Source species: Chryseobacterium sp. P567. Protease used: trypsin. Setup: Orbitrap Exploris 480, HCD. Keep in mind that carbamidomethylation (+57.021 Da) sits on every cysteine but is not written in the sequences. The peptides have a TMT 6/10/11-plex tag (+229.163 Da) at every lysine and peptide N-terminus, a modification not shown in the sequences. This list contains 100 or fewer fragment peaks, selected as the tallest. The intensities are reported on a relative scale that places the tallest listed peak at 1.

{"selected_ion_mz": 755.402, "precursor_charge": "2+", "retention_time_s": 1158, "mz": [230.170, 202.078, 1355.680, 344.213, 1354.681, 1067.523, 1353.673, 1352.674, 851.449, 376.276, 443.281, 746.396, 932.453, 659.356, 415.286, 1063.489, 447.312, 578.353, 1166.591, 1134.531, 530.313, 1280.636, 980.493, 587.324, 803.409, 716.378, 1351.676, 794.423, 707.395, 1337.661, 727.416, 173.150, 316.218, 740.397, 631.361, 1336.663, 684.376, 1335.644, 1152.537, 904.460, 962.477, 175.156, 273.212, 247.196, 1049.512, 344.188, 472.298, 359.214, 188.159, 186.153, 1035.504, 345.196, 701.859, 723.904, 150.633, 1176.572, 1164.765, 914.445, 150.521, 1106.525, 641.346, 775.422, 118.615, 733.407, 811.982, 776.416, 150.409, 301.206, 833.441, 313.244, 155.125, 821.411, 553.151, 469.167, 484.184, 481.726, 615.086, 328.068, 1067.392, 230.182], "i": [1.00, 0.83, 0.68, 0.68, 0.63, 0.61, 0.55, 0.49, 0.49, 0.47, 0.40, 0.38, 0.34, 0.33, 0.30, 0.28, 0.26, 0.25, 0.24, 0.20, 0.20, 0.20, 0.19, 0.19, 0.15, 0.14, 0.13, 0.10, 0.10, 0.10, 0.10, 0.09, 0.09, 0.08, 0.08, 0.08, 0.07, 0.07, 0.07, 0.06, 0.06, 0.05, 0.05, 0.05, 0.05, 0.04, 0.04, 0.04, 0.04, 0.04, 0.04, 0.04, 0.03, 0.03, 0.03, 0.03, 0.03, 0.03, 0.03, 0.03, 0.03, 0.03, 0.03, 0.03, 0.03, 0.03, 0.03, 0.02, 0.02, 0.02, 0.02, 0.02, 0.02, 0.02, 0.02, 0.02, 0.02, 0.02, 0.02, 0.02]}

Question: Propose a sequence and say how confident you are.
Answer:
1) NVSEGSEMAK 99%

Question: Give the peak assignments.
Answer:
230.170 intact tag
316.218 a1
344.213 b1
376.276 y1
415.286 a2
443.281 b2
447.312 y2
530.313 b3
578.353 y3
631.361 a4
641.346 b4-H2O
659.356 b4
707.395 y4
716.378 b5
746.396 precursor-H2O(2+)
776.416 y5-H2O
794.423 y5
803.409 b6
833.441 y6-H2O
851.449 y6
904.460 a7
914.445 b7-H2O
932.453 b7
962.477 y7-H2O
980.493 y7
1035.504 a8
1049.512 y8-H2O
1063.489 b8
1067.523 y8
1134.531 b9
1166.591 y9

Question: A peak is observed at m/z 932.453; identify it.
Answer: That's b7 at m/z 932.453, in other words the first 7 residues (NVSEGSE), charge 1+.

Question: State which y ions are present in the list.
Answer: y1, y2, y3, y4, y5, y6, y7, y8 and y9.

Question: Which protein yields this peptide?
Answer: PDZ domain-containing protein (EU348_12490, A0A411DNM0, Chryseobacterium indologenes), residues 446 to 455.

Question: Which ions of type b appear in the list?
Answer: b1, b2, b3, b4, b5, b6, b7, b8 and b9.